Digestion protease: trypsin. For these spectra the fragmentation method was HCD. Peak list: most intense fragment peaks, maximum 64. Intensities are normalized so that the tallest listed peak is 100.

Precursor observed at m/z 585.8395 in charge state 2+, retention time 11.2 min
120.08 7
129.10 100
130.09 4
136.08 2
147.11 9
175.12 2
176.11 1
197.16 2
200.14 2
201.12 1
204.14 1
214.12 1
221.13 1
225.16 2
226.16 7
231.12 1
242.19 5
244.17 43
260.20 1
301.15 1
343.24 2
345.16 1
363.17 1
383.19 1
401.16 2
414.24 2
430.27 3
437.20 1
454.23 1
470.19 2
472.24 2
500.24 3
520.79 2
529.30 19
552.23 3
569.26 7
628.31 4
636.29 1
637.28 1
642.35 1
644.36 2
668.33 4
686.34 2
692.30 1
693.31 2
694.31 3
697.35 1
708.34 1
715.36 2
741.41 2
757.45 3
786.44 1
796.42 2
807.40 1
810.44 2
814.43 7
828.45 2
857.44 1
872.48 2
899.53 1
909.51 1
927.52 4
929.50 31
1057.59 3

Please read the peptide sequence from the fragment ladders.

A neutral mass of 1169.664 Da follows from the precursor at m/z 585.8395 with charge 2+.

In the y series, reading runs from the C-terminus and begins at water plus a proton (19.018):
y1 147.11: +128.09 = K
y2 244.17: +97.06 = P
y4 430.27: +186.10 = possibly S + V (order not shown)
y6 644.36: +214.09 = possibly D + V (order not shown)
y7 757.45: +113.09 = L/I
y8 872.48: +115.03 = D
y9 929.50: +57.02 = G
y10 1057.59: +128.09 = K
End of the y ladder to MH+: 113.08 = L/I

Starting from a proton (1.007), the b series reads from the N-terminus:
b2 242.19: +241.18 = possibly K + L/I (order not shown)
b4 414.24: +172.05 = possibly D + G (order not shown)
b6 642.35: +228.11 = possibly D + L/I, or E + V, or M + P (order not shown)
b7 741.41: +99.06 = V
b8 828.45: +87.04 = S
b9 927.52: +99.07 = V
From the last b ion up to MH+ less water: 225.14 = possibly K + P (order not shown)

Given the precursor mass, the b ion at 642.35 and the y ion at 644.36 break bonds that are 115.03 apart: D

Match = IKGDIDVSVPK, mass (calc.) = 1169.666 Da. The steps do not tell L from I, so the letters chosen there are not shown by the ladders.

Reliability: secure
Marked peaks: y1-H2O (129.10) | y1-NH3 (130.09) | y1 (147.11) | b2-NH3 (225.16) | y2-H2O (226.16) | b2 (242.19) | y2 (244.17) | int(KGD) (301.15) | b4 (414.24) | y4 (430.27) | y10-NH3++ (520.79) | y10++ (529.30) | b6 (642.35) | y6 (644.36) | b7 (741.41) | y7 (757.45) | b8-H2O (810.44) | b8 (828.45) | y8 (872.48) | b9-H2O (909.51) | b9 (927.52) | y9 (929.50) | y10 (1057.59)